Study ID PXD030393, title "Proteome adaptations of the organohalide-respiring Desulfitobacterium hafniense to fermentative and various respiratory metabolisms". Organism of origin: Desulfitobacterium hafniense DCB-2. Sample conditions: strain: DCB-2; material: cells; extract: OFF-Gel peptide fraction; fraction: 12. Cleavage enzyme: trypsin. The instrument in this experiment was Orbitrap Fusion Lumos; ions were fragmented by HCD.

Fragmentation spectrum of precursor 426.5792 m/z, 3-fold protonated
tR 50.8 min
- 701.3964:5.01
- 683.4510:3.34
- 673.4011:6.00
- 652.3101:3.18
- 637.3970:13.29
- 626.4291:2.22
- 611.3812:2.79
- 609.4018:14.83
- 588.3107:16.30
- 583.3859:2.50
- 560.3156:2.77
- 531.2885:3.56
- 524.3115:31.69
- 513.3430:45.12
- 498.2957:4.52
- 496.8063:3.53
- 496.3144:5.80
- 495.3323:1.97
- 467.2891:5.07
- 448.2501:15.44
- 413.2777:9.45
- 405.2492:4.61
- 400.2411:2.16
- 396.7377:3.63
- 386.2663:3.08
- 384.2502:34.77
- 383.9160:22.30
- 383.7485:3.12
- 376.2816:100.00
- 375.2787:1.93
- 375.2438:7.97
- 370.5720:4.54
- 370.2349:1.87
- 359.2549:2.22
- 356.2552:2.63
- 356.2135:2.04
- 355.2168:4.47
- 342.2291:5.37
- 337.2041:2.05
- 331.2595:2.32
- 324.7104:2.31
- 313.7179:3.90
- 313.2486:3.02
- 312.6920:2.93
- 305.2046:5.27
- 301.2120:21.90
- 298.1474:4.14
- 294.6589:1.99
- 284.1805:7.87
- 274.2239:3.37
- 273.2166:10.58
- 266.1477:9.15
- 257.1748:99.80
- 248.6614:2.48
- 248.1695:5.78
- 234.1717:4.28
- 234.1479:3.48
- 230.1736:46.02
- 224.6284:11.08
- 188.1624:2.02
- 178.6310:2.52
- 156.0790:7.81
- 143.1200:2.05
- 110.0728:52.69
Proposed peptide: (tmt)-AM(ox)M(ox)GLHK(tmt) (0.99)
Molecular formula: C49[13C]8H98N12[15N]2O14S2
Calculated mass: 1276.7037 Da
Precursor mass error: +9.4 ppm
Share of listed intensity explained: 70%
Bond coverage: 6 of 6
Protein match: Cobyric acid synthase (cobQ, B8G242)
Precursor neutral mass: 1276.716 Da
Residues the ladder does not order: none
Peak assignments:
- 701.3964:5.01 b5-CH4SO+
- 683.4510:3.34 y4+
- 673.4011:6.00 n/a
- 652.3101:3.18 b4+
- 637.3970:13.29 n/a
- 626.4291:2.22 y3+
- 611.3812:2.79 n/a
- 609.4018:14.83 y3-NH3+
- 588.3107:16.30 b4-CH4SO+
- 583.3859:2.50 n/a
- 560.3156:2.77 n/a
- 531.2885:3.56 b3-CH4SO+
- 524.3115:31.69 n/a
- 513.3430:45.12 y2+
- 498.2957:4.52 n/a
- 496.8063:3.53 n/a
- 496.3144:5.80 y2-NH3+
- 495.3323:1.97 y2-H2O+
- 467.2891:5.07 n/a
- 448.2501:15.44 b2+
- 413.2777:9.45 n/a
- 405.2492:4.61 p-CH4SO+++
- 400.2411:2.16 n/a
- 396.7377:3.63 n/a
- 386.2663:3.08 n/a
- 384.2502:34.77 b2-CH4SO+
- 383.9160:22.30 n/a
- 383.7485:3.12 n/a
- 376.2816:100.00 y1+
- 375.2787:1.93 n/a
- 375.2438:7.97 n/a
- 370.5720:4.54 n/a
- 370.2349:1.87 n/a
- 359.2549:2.22 y1-NH3+
- 356.2552:2.63 n/a
- 356.2135:2.04 n/a
- 355.2168:4.47 n/a
- 342.2291:5.37 y4++
- 337.2041:2.05 n/a
- 331.2595:2.32 n/a
- 324.7104:2.31 n/a
- 313.7179:3.90 y3++
- 313.2486:3.02 n/a
- 312.6920:2.93 n/a
- 305.2046:5.27 y3-NH3++
- 301.2120:21.90 b1+
- 298.1474:4.14 n/a
- 294.6589:1.99 n/a
- 284.1805:7.87 n/a
- 274.2239:3.37 n/a
- 273.2166:10.58 a1+
- 266.1477:9.15 n/a
- 257.1748:99.80 y2++
- 248.6614:2.48 y2-NH3++
- 248.1695:5.78 n/a
- 234.1717:4.28 n/a
- 234.1479:3.48 n/a
- 230.1736:46.02 whole tag
- 224.6284:11.08 n/a
- 188.1624:2.02 n/a
- 178.6310:2.52 n/a
- 156.0790:7.81 n/a
- 143.1200:2.05 n/a
- 110.0728:52.69 H immonium